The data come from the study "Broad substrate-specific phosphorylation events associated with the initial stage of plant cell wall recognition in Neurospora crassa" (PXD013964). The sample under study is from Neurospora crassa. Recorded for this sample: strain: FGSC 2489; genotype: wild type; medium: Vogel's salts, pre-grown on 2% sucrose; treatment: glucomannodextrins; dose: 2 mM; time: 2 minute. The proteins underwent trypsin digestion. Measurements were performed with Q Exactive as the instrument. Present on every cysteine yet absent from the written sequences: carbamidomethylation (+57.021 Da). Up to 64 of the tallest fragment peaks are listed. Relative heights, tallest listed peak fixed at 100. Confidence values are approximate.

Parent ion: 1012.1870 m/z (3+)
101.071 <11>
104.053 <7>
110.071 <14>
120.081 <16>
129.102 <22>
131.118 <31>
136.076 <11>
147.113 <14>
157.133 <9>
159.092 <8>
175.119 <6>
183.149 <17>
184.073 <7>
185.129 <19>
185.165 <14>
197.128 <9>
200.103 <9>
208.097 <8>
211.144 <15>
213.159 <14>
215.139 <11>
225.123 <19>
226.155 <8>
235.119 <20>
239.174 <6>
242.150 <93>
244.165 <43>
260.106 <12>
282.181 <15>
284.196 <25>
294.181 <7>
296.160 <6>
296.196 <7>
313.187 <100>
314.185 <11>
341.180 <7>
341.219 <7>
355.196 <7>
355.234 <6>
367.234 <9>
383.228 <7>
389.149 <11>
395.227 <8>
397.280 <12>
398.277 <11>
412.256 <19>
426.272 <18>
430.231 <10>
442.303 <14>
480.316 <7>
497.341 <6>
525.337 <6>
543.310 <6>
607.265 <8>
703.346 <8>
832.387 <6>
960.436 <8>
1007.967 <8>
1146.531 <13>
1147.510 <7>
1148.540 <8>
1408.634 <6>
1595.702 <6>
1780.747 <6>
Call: LQALVITPIAPHWADYVWQECLGEPK - almost certain
Elemental formula: C142H212N34O38S; Monoisotopic mass: 3033.5422 Da; Cleavages seen: 15 of 25; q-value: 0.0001; Species: Neurospora crassa; Observed mass: 3033.539 Da; Stretches of unproven order: L1-Q2, I6-T7, P8-A10, P11-D15, Y16-V17, G23-E24
Fragment matches:
imm Q	101.071
imm H	110.071
y1-18	129.102
imm Y	136.076
y1	147.113
int(AL-28)	157.133
imm W	159.092
int(PI-28)	183.149
int(AL)	185.129
int(LV-28)	185.165
int(IT-18)	197.128
int(QA)	200.103
int(PI)	211.144
int(LV)	213.159
int(IT)	215.139
b2-17	225.123
y2-18	226.155
int(PH)	235.119
b2	242.150
y2	244.165
int(PIA)	282.181
int(ALV)	284.196
b3-17	296.160
b3	313.187
y3-18	355.196
int(TPIA)	383.228
int(ALVI)	397.280
a4	398.277
int(QALV)	412.256
b4	426.272
y4	430.231
a5	497.341
b5	525.337
y5	543.310
int(PHWAD)	607.265
y6	703.346
y7	832.387
y8	960.436
y16(2+)	1007.967
y9	1146.531
y19(2+)	1148.540
y11	1408.634